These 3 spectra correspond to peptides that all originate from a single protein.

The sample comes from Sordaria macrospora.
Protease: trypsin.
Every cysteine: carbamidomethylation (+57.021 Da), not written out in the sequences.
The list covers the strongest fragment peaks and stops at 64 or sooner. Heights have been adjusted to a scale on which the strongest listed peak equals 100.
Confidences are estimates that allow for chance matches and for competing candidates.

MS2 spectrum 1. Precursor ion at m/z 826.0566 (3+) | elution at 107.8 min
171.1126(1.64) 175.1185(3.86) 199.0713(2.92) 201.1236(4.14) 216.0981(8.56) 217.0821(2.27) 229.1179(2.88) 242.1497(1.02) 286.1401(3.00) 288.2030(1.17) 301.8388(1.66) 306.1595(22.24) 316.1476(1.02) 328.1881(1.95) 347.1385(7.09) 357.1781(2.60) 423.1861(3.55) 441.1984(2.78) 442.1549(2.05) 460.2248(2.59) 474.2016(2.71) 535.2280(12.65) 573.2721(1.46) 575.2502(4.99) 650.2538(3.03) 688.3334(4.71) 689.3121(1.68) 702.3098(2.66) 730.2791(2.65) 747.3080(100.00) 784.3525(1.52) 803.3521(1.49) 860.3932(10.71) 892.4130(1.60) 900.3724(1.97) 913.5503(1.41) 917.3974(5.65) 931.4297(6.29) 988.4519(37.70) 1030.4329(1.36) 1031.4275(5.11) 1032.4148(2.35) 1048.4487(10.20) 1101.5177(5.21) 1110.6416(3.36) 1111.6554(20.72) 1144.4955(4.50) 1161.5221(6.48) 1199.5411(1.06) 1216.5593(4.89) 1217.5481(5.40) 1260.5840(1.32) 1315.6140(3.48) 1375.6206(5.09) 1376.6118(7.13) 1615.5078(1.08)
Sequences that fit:
- TNMLDIDNMLVDIGAIPDNDMR | 99%
Fragment annotation: 175.12 (y1), 306.16 (y2), 535.23 (y4), 650.25 (y5), 747.31 (y6), 860.39 (y7), 931.43 (y8), 988.45 (y9), 1216.56 (y11), 1315.61 (y12), 216.10 (b2), 347.14 (b3), 460.22 (b4), 575.25 (b5), 688.33 (b6), 803.35 (b7), 917.40 (b8), 1048.45 (b9), 1161.52 (b10), 1260.58 (b11), 1375.62 (b12), 730.28 (y6-NH3), 1199.54 (y11-NH3), 199.07 (b2-NH3), 900.37 (b8-NH3), 1030.43 (b9-H2O), 1031.43 (b9-NH3), 1144.50 (b10-NH3), 171.11 (int. IG), 201.12 (int. LD-CO), 229.12 (int. LD), 242.15 (int. IGA), 286.14 (int. DIG), 328.19 (int. LVD), 357.18 (int. DIGA), 442.15 (int. PDND), 474.20 (int. NMLD)

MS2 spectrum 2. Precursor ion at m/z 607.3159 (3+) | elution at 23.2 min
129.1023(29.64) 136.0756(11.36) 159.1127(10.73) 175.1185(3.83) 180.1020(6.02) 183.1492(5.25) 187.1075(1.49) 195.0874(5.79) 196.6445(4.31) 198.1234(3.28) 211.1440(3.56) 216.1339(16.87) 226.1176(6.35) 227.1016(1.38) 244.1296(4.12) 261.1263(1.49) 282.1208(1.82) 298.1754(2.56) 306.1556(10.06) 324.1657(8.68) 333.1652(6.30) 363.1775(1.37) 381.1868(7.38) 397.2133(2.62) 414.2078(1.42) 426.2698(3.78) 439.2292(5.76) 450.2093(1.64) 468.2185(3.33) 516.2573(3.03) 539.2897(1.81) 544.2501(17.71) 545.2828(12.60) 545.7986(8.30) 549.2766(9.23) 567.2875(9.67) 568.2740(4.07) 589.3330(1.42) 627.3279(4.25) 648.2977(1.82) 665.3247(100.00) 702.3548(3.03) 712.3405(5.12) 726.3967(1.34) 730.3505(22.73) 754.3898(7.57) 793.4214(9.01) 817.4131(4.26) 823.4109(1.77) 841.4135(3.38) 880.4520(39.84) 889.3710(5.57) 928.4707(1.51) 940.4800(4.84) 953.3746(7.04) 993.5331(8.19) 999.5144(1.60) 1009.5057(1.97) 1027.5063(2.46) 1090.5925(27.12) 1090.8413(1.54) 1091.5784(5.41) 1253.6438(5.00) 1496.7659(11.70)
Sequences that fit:
- SVHGSVYPLSKPEYTR | 99%
Fragment annotation: 175.12 (y1), 439.23 (y3), 568.27 (y4), 665.32 (y5), 333.17 (y5 2+), 793.42 (y6), 397.21 (y6 2+), 880.45 (y7), 993.53 (y8), 1090.59 (y9), 545.80 (y9 2+), 1253.64 (y10), 627.33 (y10 2+), 1496.77 (y13), 817.41 (y14 2+), 545.28 (y14 3+), 187.11 (b2), 324.17 (b3), 381.19 (b4), 468.22 (b5), 567.29 (b6), 730.35 (b7), 414.21 (b8 2+), 940.48 (b9), 823.41 (b15 2+), 648.30 (y5-NH3), 306.16 (b3-H2O), 363.18 (b4-H2O), 450.21 (b5-H2O), 549.28 (b6-H2O), 712.34 (b7-H2O), 1009.51 (b10-H2O), 159.11 (a2), 539.29 (a6), 702.35 (a7), 183.15 (int. PL-CO), 195.09 (int. HG), 198.12 (int. SK-H2O), 211.14 (int. PL), 216.13 (int. SK), 226.12 (int. GSV-H2O), 227.10 (int. PE), 244.13 (int. GSV), 282.12 (int. HGS), 298.18 (int. PLS), 426.27 (int. PLSK), 136.08 (imm. Y)

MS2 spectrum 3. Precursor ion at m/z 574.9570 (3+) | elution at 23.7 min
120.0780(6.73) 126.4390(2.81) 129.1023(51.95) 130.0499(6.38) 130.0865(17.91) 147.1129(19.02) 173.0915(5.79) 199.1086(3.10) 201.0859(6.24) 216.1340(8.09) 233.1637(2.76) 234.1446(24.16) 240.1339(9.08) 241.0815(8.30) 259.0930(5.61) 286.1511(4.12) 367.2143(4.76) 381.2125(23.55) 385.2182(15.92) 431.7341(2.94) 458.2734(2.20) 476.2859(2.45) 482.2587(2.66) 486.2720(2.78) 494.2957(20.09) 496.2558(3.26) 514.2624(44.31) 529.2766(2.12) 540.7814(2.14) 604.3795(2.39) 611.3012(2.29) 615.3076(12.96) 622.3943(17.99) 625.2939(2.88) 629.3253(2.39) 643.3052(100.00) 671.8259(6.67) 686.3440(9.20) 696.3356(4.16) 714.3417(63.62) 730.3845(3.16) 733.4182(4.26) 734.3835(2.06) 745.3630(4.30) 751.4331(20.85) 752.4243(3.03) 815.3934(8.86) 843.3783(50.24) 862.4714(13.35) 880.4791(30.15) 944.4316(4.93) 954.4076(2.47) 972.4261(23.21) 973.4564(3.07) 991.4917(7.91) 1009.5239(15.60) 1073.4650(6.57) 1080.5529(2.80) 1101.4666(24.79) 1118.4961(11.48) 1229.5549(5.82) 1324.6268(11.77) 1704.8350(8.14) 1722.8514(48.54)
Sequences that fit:
- REVEEAEEEKLFSK | 99%
Fragment annotation: 147.11 (y1), 234.14 (y2), 381.21 (y3), 494.30 (y4), 622.39 (y5), 751.43 (y6), 880.48 (y7), 1009.52 (y8), 1080.55 (y9), 540.78 (y9 2+), 286.15 (b2), 385.22 (b3), 514.26 (b4), 643.31 (b5), 714.34 (b6), 843.38 (b7), 972.43 (b8), 1101.47 (b9), 1229.55 (b10), 671.83 (b11 2+), 745.36 (b12 2+), 129.10 (y1-H2O), 130.09 (y1-NH3), 216.13 (y2-H2O), 476.29 (y4-H2O), 604.38 (y5-H2O), 733.42 (y6-H2O), 862.47 (y7-H2O), 431.73 (y7-H2O 2+), 496.26 (b4-H2O), 625.29 (b5-H2O), 696.34 (b6-H2O), 954.41 (b8-H2O), 1324.63 (b11-H2O), 615.31 (a5), 686.34 (a6), 815.39 (a7), 944.43 (a8), 1722.85 (prec), 173.09 (int. EA-CO), 201.09 (int. EA), 241.08 (int. EE-H2O), 259.09 (int. EE), 120.08 (imm. F)

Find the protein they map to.
Phosducin domain-containing protein (SMACR_01301, A0A8S8ZZS1).

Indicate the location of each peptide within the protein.
SVHGSVYPLSKPEYTR (97-112), TNMLDIDNMLVDIGAIPDNDMR (199-220), REVEEAEEEKLFSK (226-239).

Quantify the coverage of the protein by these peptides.
Coverage 20% (52/256 residues).